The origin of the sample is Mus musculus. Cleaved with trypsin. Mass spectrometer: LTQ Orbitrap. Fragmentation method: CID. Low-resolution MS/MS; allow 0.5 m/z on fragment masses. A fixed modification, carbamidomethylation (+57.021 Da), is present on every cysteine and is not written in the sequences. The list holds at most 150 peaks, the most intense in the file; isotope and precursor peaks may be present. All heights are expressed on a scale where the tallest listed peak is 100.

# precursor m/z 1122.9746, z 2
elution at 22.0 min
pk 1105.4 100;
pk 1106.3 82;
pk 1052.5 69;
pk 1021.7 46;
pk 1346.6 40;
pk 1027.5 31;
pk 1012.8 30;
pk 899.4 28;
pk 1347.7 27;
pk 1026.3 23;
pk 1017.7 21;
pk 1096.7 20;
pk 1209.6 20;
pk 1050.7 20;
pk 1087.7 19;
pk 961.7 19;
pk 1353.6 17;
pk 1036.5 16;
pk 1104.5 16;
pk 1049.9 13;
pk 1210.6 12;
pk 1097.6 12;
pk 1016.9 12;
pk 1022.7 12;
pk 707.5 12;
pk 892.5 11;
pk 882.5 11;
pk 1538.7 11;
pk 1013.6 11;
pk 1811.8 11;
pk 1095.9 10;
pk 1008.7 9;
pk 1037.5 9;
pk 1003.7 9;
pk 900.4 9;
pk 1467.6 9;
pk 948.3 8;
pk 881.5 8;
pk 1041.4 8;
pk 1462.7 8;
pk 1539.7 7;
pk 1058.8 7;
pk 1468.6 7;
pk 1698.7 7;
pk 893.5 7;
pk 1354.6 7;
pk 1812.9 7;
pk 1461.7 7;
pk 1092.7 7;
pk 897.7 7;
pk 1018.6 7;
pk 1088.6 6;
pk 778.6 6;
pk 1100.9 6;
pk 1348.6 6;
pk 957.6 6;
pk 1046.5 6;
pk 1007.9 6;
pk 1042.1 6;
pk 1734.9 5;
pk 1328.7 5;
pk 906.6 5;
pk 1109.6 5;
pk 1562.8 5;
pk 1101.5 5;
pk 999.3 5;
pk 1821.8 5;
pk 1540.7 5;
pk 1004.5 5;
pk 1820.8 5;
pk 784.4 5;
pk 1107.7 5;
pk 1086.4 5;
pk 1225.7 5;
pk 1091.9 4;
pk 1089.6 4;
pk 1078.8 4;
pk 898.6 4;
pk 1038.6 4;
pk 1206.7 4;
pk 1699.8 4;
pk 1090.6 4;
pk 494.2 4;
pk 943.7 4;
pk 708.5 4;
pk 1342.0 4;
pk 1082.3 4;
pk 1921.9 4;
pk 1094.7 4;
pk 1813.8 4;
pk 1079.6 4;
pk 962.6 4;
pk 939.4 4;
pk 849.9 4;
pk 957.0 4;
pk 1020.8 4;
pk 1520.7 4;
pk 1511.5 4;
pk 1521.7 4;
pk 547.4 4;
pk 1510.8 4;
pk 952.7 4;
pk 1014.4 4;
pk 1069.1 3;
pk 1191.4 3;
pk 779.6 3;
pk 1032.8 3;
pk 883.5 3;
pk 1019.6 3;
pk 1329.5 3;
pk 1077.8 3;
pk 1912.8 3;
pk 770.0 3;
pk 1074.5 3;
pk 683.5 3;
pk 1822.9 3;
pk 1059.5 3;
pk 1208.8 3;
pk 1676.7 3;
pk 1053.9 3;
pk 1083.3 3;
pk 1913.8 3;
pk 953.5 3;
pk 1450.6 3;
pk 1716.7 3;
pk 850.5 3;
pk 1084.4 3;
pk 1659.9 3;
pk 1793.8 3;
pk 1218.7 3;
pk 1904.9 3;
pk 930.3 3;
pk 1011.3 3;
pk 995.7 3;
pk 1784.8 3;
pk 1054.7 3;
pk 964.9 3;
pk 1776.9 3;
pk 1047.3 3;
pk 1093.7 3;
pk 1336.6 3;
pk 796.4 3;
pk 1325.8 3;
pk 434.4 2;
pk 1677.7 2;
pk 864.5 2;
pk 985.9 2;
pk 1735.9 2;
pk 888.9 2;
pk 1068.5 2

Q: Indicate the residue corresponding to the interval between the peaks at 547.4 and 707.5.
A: The interval measures 160.1 and matches cysteine (C) with carbamidomethylation, residue mass 160.0.

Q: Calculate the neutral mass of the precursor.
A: (m/z − 1.00728) × 2 = 2243.935 Da.

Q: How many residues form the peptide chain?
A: 21 amino acid residues.

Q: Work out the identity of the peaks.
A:
434.4 y4
547.4 y5
683.5 b7
707.5 y6
708.5 y6 13C
784.4 b8
881.5 b9-H2O
882.5 b9-NH3
883.5 b9-NH3 13C
892.5 y8
893.5 y8 13C
899.4 b9
900.4 b9 13C
961.7 y18++
1004.5 y9-NH3
1021.7 b19++ or y9
1026.3 y19++
1036.5 b10
1037.5 b10 13C
1209.6 y11
1210.6 y11 13C
1328.7 y12-H2O
1336.6 b13-NH3
1346.6 y12
1347.7 y12 13C
1353.6 b13
1354.6 b13 13C
1450.6 b14-NH3
1461.7 y13
1462.7 y13 13C
1467.6 b14
1468.6 b14 13C
1520.7 b15-H2O
1538.7 b15
1539.7 b15 13C
1562.8 y14
1676.7 y15
1677.7 y15 13C
1698.7 b16
1699.8 b16 13C
1716.7 y16-NH3
1793.8 b17-H2O
1811.8 b17
1812.9 b17 13C
1820.8 y17
1821.8 y17 13C
1912.8 b18
1913.8 b18 13C
1921.9 y18

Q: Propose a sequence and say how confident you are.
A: GHETSGNTDHSTENACLTEGK
Assignment confidence: 0.99

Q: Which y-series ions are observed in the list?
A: y4, y5, y6, y8, y11, y12, y13, y14, y15, y17, y18 and y19.

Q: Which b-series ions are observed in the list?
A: b7, b8, b9, b10, b13, b14, b15, b16, b17 and b18.

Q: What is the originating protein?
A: Tectonin beta-propeller repeat-containing protein 1 (Tecpr1, Q80VP0), residues 448 to 468.